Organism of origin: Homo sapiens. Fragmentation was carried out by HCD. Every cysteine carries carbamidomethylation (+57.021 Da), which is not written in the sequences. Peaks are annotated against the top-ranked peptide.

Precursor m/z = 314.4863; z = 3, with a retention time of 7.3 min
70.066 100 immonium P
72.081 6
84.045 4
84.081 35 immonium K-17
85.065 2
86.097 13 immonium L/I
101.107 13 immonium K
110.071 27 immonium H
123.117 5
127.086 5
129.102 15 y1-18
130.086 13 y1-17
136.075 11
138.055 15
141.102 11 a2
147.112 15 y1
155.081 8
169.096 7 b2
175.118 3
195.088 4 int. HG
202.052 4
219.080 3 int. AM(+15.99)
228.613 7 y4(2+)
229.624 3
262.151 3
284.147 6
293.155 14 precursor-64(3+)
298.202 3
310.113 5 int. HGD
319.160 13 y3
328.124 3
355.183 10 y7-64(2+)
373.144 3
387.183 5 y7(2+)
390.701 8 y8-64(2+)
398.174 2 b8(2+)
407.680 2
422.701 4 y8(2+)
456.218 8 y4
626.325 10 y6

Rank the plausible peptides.
- PAM(+15.99)GIHGDK 90%

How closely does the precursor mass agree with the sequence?
The calculated m/z is 314.4885, so the error is -7.0 ppm.